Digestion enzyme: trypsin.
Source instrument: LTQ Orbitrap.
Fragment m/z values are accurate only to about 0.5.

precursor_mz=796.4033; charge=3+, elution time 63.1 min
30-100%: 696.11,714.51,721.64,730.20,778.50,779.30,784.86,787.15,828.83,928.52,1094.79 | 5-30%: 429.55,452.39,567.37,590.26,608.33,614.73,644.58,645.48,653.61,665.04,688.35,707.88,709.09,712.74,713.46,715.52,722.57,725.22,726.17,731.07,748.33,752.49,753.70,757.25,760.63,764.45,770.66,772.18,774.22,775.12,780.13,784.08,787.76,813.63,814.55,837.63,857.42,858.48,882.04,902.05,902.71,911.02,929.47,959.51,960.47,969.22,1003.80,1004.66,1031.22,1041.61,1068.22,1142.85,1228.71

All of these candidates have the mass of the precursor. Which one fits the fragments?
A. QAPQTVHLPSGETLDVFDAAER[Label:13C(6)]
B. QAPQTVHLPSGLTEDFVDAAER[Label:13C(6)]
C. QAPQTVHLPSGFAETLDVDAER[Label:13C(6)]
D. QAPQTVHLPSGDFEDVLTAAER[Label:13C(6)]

The answer is A.

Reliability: very high
Explained peaks: 452.39 y4, 567.37 y5, 608.33 b6-17, 665.04 y12^2 or b13-18^2, 714.51 y6, 715.52 y6 isotope, 721.64 b14-18^2, 730.20 y20^3 or b14^2, 757.25 y14^2, 813.63 y15^2 or y7, 837.63 b16^2, 858.48 b8-17, 882.04 y16^2, 902.05 b17-18^2, 911.02 b17^2, 928.52 y8, 929.47 y8 isotope, 959.51 b18-18^2, 1041.61 y9, 1094.79 y20^2, 1142.85 y10